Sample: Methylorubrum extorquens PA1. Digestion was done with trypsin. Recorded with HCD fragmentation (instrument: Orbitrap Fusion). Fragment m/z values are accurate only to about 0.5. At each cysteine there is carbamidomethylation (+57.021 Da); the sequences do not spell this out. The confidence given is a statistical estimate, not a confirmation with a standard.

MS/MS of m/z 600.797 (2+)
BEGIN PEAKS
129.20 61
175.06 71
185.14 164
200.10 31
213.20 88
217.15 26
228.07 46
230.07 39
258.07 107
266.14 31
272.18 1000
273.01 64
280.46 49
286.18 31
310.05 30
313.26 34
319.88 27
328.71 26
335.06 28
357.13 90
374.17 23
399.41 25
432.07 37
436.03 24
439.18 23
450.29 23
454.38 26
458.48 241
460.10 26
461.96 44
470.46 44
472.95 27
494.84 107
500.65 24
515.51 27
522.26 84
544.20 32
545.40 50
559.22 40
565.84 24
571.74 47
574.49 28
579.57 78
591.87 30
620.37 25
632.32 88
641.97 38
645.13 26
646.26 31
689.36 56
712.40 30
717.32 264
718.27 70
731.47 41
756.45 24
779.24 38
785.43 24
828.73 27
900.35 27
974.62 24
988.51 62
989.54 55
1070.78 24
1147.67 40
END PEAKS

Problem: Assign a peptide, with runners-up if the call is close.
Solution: IVPCVGGMDPR
How sure: 99%
Alternative assignments: none found

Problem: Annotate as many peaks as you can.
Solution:
175.06	y1
272.18	y2
632.32	y6
731.47	y7
988.51	y9
494.84	y9++
213.20	b2
357.13	y7-H2O++
185.14	a2
591.87	precursor-H2O++

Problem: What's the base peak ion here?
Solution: The peak at m/z 272.18 is assigned to y2, which represents the last 2 residues (PR), charge 1+.

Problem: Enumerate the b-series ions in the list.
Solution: b2.

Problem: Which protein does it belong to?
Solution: Putative ATP-independent RNA helicase, DEAD/DEAH-box family protein (TK0001_0872, A0A2N9AJF3), residues 103 to 113; number of other genes with the same peptide: 1.